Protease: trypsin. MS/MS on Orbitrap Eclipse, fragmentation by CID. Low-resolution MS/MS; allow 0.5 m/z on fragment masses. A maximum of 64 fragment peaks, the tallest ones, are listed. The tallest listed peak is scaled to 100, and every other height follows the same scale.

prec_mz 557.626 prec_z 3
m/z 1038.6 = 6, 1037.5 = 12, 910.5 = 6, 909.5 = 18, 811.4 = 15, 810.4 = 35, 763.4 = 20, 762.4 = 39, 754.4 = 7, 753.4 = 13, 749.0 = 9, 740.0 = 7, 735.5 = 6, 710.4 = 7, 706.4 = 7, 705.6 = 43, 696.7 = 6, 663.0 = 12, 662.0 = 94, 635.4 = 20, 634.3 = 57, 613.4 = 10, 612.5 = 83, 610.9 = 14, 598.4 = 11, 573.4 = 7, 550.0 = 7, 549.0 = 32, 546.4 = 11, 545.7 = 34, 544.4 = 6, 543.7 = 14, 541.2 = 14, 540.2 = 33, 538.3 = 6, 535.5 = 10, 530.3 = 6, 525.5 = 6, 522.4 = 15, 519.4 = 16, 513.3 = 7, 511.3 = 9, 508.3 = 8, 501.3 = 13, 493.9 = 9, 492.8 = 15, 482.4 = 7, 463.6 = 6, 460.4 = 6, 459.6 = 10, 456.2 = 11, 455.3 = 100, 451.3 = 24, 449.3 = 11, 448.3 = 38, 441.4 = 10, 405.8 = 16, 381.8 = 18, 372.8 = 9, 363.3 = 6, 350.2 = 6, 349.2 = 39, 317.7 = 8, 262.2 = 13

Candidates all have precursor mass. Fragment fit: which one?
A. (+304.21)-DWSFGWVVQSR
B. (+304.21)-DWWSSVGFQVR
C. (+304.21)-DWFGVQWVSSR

Choice C, (+304.21)-DWFGVQWVSSR. Count the b and y ions that match: 1 for A, 2 for B and 12 for C.

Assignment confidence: 99%
Peak annotations: b(5) 2+ (455.3), b(8) 2+ (662.0), b(7) 2+ (612.5), y(5) (634.3), b(9) 2+ (705.6), y(6) (762.4), y(3) (349.2), y(4) (448.3), b(4) (810.4), y(5) isotope (635.4), y(6) isotope (763.4), y(6) 2+ (381.8), b(5) (909.5), b(6) 2+ (519.4), b(4) isotope (811.4), y(2) (262.2), b(3) (753.4), b(6) (1037.5), y(4) isotope (449.3), y(6)-H2O 2+ (372.8), b(10) 2+ (749.0), y(5) 2+ (317.7), b(10)-H2O 2+ (740.0), b(3) isotope (754.4), b(6) isotope (1038.6), b(3)-H2O (735.5), y(3) isotope (350.2), b(5) isotope (910.5)